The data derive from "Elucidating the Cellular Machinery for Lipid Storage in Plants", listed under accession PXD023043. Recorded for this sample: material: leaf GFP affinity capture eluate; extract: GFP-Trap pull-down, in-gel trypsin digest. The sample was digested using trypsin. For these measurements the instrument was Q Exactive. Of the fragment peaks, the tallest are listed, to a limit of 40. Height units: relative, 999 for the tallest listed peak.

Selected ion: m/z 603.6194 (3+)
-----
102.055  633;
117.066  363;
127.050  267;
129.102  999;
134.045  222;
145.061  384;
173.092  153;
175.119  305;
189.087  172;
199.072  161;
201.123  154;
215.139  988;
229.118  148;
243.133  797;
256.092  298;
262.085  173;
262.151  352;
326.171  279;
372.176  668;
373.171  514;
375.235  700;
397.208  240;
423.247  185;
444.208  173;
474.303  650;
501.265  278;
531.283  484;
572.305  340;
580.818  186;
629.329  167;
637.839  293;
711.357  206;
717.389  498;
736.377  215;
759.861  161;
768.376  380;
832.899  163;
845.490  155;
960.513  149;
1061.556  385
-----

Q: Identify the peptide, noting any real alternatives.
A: GSENM[Oxidation]NVTDKNEVISR
ID confidence: near certain, 99%

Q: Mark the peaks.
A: 375.235 = y3; 474.303 = y4; 102.055 = E immonium; 717.389 = y6; 531.283 = y9(2+); 1061.556 = y9; 145.061 = b2; 768.376 = y13(2+); 117.066 = a2; 262.151 = y2; 572.305 = y10-17(2+); 175.119 = y1; 256.092 = b3-18; 637.839 = y11(2+); 127.050 = b2-18; 736.377 = y13-64(2+); 711.357 = y12(2+); 580.818 = y10(2+); 423.247 = y7(2+); 262.085 = internal NM[Oxidation]; 629.329 = y11-17(2+); 832.899 = y14(2+); 759.861 = y13-17(2+); 845.490 = y7; 201.123 = internal VT; 960.513 = y8; 229.118 = internal EV

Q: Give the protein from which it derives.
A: CCT-theta (LOC104241930, A0A1U7XZX0, Nicotiana sylvestris), residues 145 to 160 (not unique: other genes encoding it, 1).

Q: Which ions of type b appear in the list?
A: b2.

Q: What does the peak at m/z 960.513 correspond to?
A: m/z 960.513, ion y8, the last 8 residues (DKNEVISR), charge 1+.

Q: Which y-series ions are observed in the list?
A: y1, y2, y3, y4, y6, y7, y8, y9, y10, y11, y12, y13 and y14.